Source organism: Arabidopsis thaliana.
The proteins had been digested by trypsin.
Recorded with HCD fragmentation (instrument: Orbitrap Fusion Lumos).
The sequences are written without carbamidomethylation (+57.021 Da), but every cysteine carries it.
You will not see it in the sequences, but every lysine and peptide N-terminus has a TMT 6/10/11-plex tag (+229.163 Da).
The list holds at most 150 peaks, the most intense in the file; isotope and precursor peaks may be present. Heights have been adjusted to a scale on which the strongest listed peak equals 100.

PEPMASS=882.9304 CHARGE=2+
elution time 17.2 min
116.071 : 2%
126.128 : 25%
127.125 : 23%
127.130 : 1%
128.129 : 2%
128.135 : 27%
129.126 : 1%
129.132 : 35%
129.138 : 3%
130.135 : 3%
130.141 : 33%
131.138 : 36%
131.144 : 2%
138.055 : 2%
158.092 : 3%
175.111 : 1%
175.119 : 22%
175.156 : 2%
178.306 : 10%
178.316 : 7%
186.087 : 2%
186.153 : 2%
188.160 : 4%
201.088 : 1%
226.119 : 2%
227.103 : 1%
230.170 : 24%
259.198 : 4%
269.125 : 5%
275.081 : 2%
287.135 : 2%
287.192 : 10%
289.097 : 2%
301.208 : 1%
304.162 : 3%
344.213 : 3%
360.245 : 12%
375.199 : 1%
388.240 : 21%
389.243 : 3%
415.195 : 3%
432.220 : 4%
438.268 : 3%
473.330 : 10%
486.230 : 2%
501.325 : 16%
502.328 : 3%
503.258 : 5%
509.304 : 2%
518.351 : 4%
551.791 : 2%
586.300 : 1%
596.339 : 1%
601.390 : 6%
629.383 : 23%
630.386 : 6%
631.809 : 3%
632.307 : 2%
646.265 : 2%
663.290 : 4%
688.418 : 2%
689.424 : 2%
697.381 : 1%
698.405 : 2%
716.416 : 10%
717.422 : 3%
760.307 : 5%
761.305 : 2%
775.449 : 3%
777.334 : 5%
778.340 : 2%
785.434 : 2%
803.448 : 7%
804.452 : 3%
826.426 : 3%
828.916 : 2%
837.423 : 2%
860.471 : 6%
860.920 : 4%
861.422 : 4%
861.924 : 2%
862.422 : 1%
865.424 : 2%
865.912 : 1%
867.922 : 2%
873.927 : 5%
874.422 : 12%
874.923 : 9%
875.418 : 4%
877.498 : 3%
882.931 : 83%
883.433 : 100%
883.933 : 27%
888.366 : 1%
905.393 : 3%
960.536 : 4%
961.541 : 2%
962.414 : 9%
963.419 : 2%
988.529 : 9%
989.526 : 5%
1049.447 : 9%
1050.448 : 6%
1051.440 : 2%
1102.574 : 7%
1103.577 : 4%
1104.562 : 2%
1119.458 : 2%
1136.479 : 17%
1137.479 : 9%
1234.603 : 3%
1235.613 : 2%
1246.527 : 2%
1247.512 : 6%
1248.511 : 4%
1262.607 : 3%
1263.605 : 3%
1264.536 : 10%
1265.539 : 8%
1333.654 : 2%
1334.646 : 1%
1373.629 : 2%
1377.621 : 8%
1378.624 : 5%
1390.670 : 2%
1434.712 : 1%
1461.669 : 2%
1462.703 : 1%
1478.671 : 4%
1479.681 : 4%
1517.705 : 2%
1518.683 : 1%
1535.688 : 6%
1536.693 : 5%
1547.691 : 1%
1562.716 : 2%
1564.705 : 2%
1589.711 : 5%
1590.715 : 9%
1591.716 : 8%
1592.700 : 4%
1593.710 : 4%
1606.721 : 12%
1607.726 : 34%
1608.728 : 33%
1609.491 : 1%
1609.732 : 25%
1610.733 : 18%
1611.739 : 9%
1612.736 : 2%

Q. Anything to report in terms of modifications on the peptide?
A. No, none.

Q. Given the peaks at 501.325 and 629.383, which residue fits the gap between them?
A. Gap: 128.058 | Match: glutamine (Q) | Residue mass: 128.059

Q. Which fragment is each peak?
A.
* 126.13 = tag reporter
* 127.13 = tag reporter
* 127.13 = tag reporter
* 128.13 = tag reporter
* 128.14 = tag reporter
* 129.13 = tag reporter
* 129.13 = tag reporter
* 129.14 = tag reporter
* 130.14 = tag reporter
* 130.14 = tag reporter
* 131.14 = tag reporter
* 131.14 = tag reporter
* 158.09 = y1-NH3
* 175.12 = y1
* 186.09 = internal GQ
* 201.09 = internal AE
* 230.17 = intact tag
* 259.20 = a1
* 275.08 = internal NC
* 287.14 = y2-NH3
* 287.19 = b1
* 289.10 = internal CAG
* 304.16 = y2
* 360.25 = a2
* 375.20 = y3
* 388.24 = b2
* 389.24 = b2 isotope
* 415.20 = y4-NH3
* 432.22 = y4
* 473.33 = a3
* 486.23 = y5-NH3
* 501.33 = b3
* 502.33 = b3 isotope
* 503.26 = y5
* 601.39 = a4
* 629.38 = b4
* 630.39 = b4 isotope
* 646.27 = y6-NH3
* 663.29 = y6
* 688.42 = a5
* 689.42 = a5 isotope
* 698.41 = b5-H2O
* 716.42 = b5
* 717.42 = b5 isotope
* 760.31 = y7-NH3
* 761.31 = y7-NH3 isotope
* 775.45 = a6
* 777.33 = y7
* 778.34 = y7 isotope
* 785.43 = b6-H2O
* 803.45 = b6
* 804.45 = b6 isotope
* 860.47 = b7
* 873.93 = p-H2O(2+)
* 874.42 = p-NH3(2+)
* 874.92 = p-NH3(2+) isotope
* 875.42 = p-NH3(2+) 2nd isotope
* 882.93 = p(2+)
* 883.43 = p(2+) isotope
* 883.93 = p(2+) 2nd isotope
* 888.37 = y8-NH3
* 905.39 = y8
* 960.54 = a8
* 961.54 = a8 isotope
* 962.41 = y9
* 963.42 = y9 isotope
* 988.53 = b8
* 989.53 = b8 isotope
* 1049.45 = y10
* 1050.45 = y10 isotope
* 1102.57 = b9
* 1103.58 = b9 isotope
* 1119.46 = y11-NH3
* 1136.48 = y11
* 1137.48 = y11 isotope
* 1234.60 = a10
* 1235.61 = a10 isotope
* 1246.53 = y12-H2O
* 1247.51 = y12-NH3
* 1248.51 = y12-NH3 isotope
* 1262.61 = b10
* 1263.61 = b10 isotope
* 1264.54 = y12
* 1265.54 = y12 isotope
* 1373.63 = b12-NH3
* 1377.62 = y13
* 1378.62 = y13 isotope
* 1390.67 = b12
* 1478.67 = y14
* 1479.68 = y14 isotope

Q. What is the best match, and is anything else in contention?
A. GTLQSSGQNCAGAER [almost certain]

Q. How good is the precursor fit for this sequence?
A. By calculation the m/z is 882.9285, which means an error of +2.2 ppm.